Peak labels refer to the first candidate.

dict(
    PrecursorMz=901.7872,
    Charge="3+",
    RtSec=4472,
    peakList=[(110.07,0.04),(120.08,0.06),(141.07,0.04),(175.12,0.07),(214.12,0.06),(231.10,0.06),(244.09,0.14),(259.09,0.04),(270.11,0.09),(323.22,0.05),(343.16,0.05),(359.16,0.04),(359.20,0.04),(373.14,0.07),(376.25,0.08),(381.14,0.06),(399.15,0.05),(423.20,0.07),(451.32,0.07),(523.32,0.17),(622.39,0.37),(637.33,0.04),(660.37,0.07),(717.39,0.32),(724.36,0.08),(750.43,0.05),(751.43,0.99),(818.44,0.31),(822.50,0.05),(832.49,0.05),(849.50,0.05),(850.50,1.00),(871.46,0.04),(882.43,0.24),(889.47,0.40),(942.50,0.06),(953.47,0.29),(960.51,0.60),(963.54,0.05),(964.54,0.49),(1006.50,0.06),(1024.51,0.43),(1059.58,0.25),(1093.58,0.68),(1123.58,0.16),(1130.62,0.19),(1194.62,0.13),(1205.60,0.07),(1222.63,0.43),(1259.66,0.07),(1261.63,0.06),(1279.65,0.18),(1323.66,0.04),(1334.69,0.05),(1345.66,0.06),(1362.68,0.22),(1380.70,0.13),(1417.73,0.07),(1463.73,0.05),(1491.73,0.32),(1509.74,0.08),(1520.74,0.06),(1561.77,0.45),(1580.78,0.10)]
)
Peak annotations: [(175.12, "y1"), (423.20, "y3"), (637.33, "y5"), (724.36, "y6"), (882.43, "y8"), (953.47, "y9"), (1024.51, "y10"), (1123.58, "y11"), (1194.62, "y12"), (1323.66, "y13"), (376.25, "b1"), (523.32, "b2"), (622.39, "b3"), (751.43, "b4"), (850.50, "b5"), (964.54, "b6"), (1093.58, "b7"), (1222.63, "b8"), (1279.65, "b9"), (1380.70, "b10"), (1509.74, "b11"), (1580.78, "b12"), (359.20, "y3-CH4SO"), (660.37, "y6-CH4SO"), (717.39, "y7-CH4SO"), (818.44, "y8-CH4SO"), (889.47, "y9-CH4SO"), (960.51, "y10-CH4SO"), (1006.50, "y10-H2O"), (1059.58, "y11-CH4SO"), (1130.62, "y12-CH4SO"), (1259.66, "y13-CH4SO"), (1417.73, "y15-CH4SO"), (832.49, "b5-H2O"), (1205.60, "b8-NH3"), (1261.63, "b9-H2O"), (1362.68, "b10-H2O"), (1491.73, "b11-H2O"), (822.50, "a5"), (214.12, "internal VN"), (231.10, "internal TE"), (244.09, "internal NE"), (259.09, "internal EE"), (343.16, "internal EVN"), (359.16, "internal GTEA"), (373.14, "internal NEE"), (120.08, "immonium F")]
Likeliest peptide: [TMTpro]-AFVEVNEEGTEAVAATGSTITM[Oxidation]R (very high)
PTMs: a TMTpro tag on the N-terminus and oxidation on M22 | Elemental formula: C108[13C]7H188N28[15N]2O42S | Mass error: +0.1 ppm | Cleavages seen: 19 of 22 | From protein: Serpin B6 (Serpinb6a, A0ABK0LM84) | Protein positions: 386-408

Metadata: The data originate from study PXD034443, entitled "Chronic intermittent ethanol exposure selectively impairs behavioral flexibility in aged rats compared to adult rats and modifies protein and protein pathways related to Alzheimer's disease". Sample origin: Rattus norvegicus. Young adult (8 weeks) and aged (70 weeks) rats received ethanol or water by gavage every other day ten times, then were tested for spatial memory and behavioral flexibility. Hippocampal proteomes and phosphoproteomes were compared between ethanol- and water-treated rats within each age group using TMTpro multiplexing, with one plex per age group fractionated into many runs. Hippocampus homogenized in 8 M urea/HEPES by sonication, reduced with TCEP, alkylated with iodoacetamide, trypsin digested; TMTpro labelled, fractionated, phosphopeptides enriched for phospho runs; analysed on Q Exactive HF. Experimental condition: material: hippocampus; time: young adult (8 weeks old at start); tmt mix: ethanol gavage and water gavage rats; fraction: 15. Cleaved with trypsin. The experiment used Q Exactive HF as its mass spectrometer.